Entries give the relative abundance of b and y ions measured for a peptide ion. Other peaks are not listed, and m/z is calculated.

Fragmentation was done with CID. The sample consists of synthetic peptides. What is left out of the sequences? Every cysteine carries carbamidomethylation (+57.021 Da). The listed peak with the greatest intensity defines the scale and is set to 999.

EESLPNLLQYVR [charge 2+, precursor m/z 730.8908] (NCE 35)
BEGIN PEAKS
1002.57[999] (y8+)
501.79[294] (y8++)
565.31[163] (y4+)
678.39[144] (y5+)
437.25[112] (y3+)
1202.69[56] (y10+)
459.21[47] (b4+)
558.33[36] (y9++)
1286.66[35] (b11+)
791.48[32] (y6+)
905.52[27] (y7+)
346.12[26] (b3+)
1115.66[26] (y9+)
1024.53[24] (b9+)
601.85[22] (y10++)
896.47[22] (b8+)
783.39[21] (b7+)
274.19[18] (y2+)
259.09[15] (b2+)
1187.59[11] (b10+)
396.24[9] (y6++)
670.30[6] (b6+)
666.37[4] (y11++)
556.26[2] (b5+)
453.26[1] (y7++)
1331.73[1] (y11+)
END PEAKS

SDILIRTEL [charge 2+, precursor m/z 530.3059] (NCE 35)
BEGIN PEAKS
464.76[999] (b8++)
631.38[893] (y5+)
429.23[739] (b4+)
429.28[739] (y7++)
744.46[660] (y6+)
518.29[620] (y4+)
316.15[485] (b3+)
316.19[485] (y5++)
928.51[399] (b8+)
542.32[265] (b5+)
698.42[263] (b6+)
857.55[152] (y7+)
362.19[114] (y3+)
799.47[105] (b7+)
203.07[83] (b2+)
400.24[22] (b7++)
261.14[20] (y2+)
372.73[11] (y6++)
972.57[4] (y8+)
349.71[2] (b6++)
END PEAKS

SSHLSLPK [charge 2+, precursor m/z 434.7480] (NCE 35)
BEGIN PEAKS
347.72[999] (y6++)
557.37[197] (y5+)
244.17[131] (y2+)
444.28[107] (y4+)
625.33[98] (b6+)
391.23[97] (y7++)
694.42[88] (y6+)
312.13[70] (b3+)
512.25[33] (b5+)
357.25[31] (y3+)
147.11[29] (y1+)
722.38[27] (b7+)
175.07[24] (b2+)
313.17[11] (b6++)
361.70[6] (b7++)
781.46[3] (y7+)
213.11[1] (b4++)
279.19[1] (y5++)
END PEAKS

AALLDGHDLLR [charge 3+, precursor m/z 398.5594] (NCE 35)
BEGIN PEAKS
526.30[999] (y9++)
469.76[350] (y8++)
413.21[163] (y7++)
143.08[144] (b2+)
256.17[90] (b3+)
561.82[64] (y10++)
355.70[53] (y6++)
369.25[40] (b4+)
484.28[20] (b5+)
516.31[7] (y4+)
288.20[6] (y2+)
327.19[6] (y5++)
541.30[4] (b6+)
175.12[4] (y1+)
825.42[3] (y7+)
339.68[2] (b7++)
710.39[1] (y6+)
201.15[1] (y3++)
653.37[1] (y5+)
906.47[1] (b9+)
END PEAKS

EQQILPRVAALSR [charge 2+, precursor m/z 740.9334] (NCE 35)
BEGIN PEAKS
676.41[999] (y12++)
612.34[236] (b5+)
612.38[236] (y11++)
1306.75[231] (b12+)
709.39[188] (b6+)
386.17[115] (b3+)
616.38[112] (y6+)
1219.72[105] (b11+)
491.81[103] (y9++)
517.31[93] (y5+)
1035.59[90] (b9+)
446.27[88] (y4+)
869.53[87] (y8+)
865.49[85] (b7+)
499.25[83] (b4+)
548.35[76] (y10++)
610.36[76] (b11++)
1106.63[70] (b10+)
435.27[60] (y8++)
553.82[56] (b10++)
258.11[54] (b2+)
262.15[39] (y2+)
964.56[38] (b8+)
982.62[37] (y9+)
518.30[34] (b9++)
375.24[29] (y3+)
1095.70[20] (y10+)
1351.82[19] (y12+)
433.25[15] (b7++)
1223.76[13] (y11+)
772.48[5] (y7+)
END PEAKS

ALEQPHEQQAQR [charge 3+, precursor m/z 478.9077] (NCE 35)
BEGIN PEAKS
625.80[999] (y10++)
497.25[196] (y8++)
185.13[73] (b2+)
561.28[55] (y9++)
682.34[27] (y11++)
442.23[26] (b4+)
448.72[18] (y7++)
314.17[14] (b3+)
467.22[9] (b8++)
374.21[4] (y3+)
993.49[4] (y8+)
502.27[3] (y4+)
759.37[3] (y6+)
630.33[3] (y5+)
303.18[2] (y2+)
380.19[1] (y6++)
531.25[1] (b9++)
676.34[1] (b6+)
175.12[1] (y1+)
539.28[1] (b5+)
338.67[1] (b6++)
251.64[1] (y4++)
566.77[1] (b10++)
896.43[1] (y7+)
403.20[1] (b7++)
805.38[1] (b7+)
END PEAKS

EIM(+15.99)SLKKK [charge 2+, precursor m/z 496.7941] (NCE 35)
BEGIN PEAKS
477.20[999] (b4+)
846.48[309] (b7+)
432.27[277] (y7++)
603.42[222] (y5+)
403.30[176] (y3+)
375.73[149] (y6++)
590.29[127] (b5+)
516.39[95] (y4+)
275.21[92] (y2+)
750.45[92] (y6+)
147.11[78] (y1+)
243.13[62] (b2+)
302.21[51] (y5++)
863.54[43] (y7+)
718.38[30] (b6+)
END PEAKS

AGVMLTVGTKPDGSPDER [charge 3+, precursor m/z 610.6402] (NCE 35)
BEGIN PEAKS
579.77[999] (y11++)
679.83[588] (y13++)
801.89[535] (y15++)
436.69[530] (y8++)
629.31[382] (y12++)
736.37[341] (y14++)
872.37[225] (y8+)
472.26[223] (b5+)
551.26[218] (y10++)
958.54[186] (b10+)
500.74[149] (y9++)
304.16[148] (y2+)
672.37[128] (b7+)
573.31[108] (b6+)
830.44[64] (b9+)
359.17[64] (b4+)
228.13[62] (b3+)
516.24[61] (y4+)
763.88[60] (b16++)
729.40[51] (b8+)
660.29[49] (y6+)
479.77[43] (b10++)
657.84[35] (b14++)
851.43[34] (y16++)
775.32[26] (y7+)
879.94[20] (y17++)
603.27[14] (y5+)
585.81[11] (b12++)
1055.59[10] (b11+)
258.62[10] (y4++)
388.16[9] (y7++)
419.19[7] (y3+)
1314.67[7] (b14+)
828.40[7] (b17++)
706.37[6] (b15++)
175.12[5] (y1+)
1170.62[4] (b12+)
1000.47[2] (y9+)
302.14[2] (y5++)
210.10[1] (y3++)
1101.52[1] (y10+)
1158.54[1] (y11+)
END PEAKS

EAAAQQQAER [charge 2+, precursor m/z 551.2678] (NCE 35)
BEGIN PEAKS
631.32[999] (y5+)
375.20[621] (y3+)
759.37[610] (y6+)
503.26[531] (y4+)
451.23[447] (y8++)
304.16[336] (y2+)
415.71[285] (y7++)
830.41[247] (y7+)
471.22[170] (b5+)
175.12[160] (y1+)
901.45[143] (y8+)
380.19[135] (y6++)
727.34[102] (b7+)
343.16[89] (b4+)
927.42[88] (b9+)
599.28[86] (b6+)
798.37[65] (b8+)
272.12[54] (b3+)
201.09[47] (b2+)
486.75[44] (y9++)
316.16[5] (y5++)
END PEAKS

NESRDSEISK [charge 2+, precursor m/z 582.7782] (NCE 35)
BEGIN PEAKS
461.24[999] (y8++)
931.41[801] (b8+)
818.33[700] (b7+)
1018.44[359] (b9+)
563.30[357] (y5+)
602.25[353] (b5+)
234.14[274] (y2+)
347.23[224] (y3+)
525.76[94] (y9++)
921.46[94] (y8+)
487.23[67] (b4+)
678.33[55] (y6+)
509.73[52] (b9++)
689.28[51] (b6+)
244.09[33] (b2+)
476.27[31] (y4+)
466.21[25] (b8++)
409.67[24] (b7++)
834.43[17] (y7+)
331.12[15] (b3+)
1050.51[7] (y9+)
345.15[4] (b6++)
282.16[4] (y5++)
END PEAKS

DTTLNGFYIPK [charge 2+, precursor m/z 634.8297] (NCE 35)
BEGIN PEAKS
1025.49[999] (b9+)
838.45[802] (y7+)
244.17[680] (y2+)
724.40[340] (y6+)
526.79[336] (y9++)
357.25[248] (y3+)
912.41[190] (b8+)
1052.58[178] (y9+)
951.53[171] (y8+)
520.31[145] (y4+)
431.21[139] (b4+)
545.26[135] (b5+)
667.38[72] (y5+)
749.35[70] (b7+)
318.13[49] (b3+)
602.28[27] (b6+)
217.08[26] (b2+)
1122.55[20] (b10+)
577.32[14] (y10++)
476.27[5] (y8++)
419.73[1] (y7++)
END PEAKS

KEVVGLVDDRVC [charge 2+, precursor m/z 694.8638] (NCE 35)
BEGIN PEAKS
933.45[999] (y8+)
549.24[662] (y4+)
1032.51[522] (y9+)
763.34[495] (y6+)
840.48[425] (b8+)
1131.58[358] (y10+)
664.27[323] (y5+)
1260.63[240] (y11+)
876.42[216] (y7+)
434.22[210] (y3+)
626.39[209] (b6+)
456.28[176] (b4+)
605.84[160] (b11++)
725.46[153] (b7+)
357.21[135] (b3+)
955.51[130] (b9+)
258.14[95] (b2+)
438.72[63] (y7++)
513.30[53] (b5+)
1210.68[50] (b11+)
1111.61[27] (b10+)
278.12[14] (y2+)
516.76[13] (y9++)
630.82[10] (y11++)
420.74[8] (b8++)
566.29[6] (y10++)
556.31[4] (b10++)
467.23[4] (y8++)
478.26[4] (b9++)
382.17[3] (y6++)
313.70[2] (b6++)
363.23[1] (b7++)
END PEAKS

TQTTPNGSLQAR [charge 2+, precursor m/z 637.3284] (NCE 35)
BEGIN PEAKS
842.45[999] (y8+)
1044.54[519] (y10+)
943.50[225] (y9+)
230.11[178] (b2+)
529.26[160] (b5+)
432.21[122] (b4+)
421.73[100] (y8++)
331.16[59] (b3+)
374.21[59] (y3+)
631.35[53] (y6+)
487.30[49] (y4+)
574.33[40] (y5+)
246.16[37] (y2+)
1099.54[36] (b11+)
472.25[35] (y9++)
522.78[34] (y10++)
900.44[30] (b9+)
1028.50[30] (b10+)
787.36[22] (b8+)
745.40[20] (y7+)
700.33[15] (b7+)
643.30[7] (b6+)
373.20[6] (y7++)
316.18[3] (y6++)
END PEAKS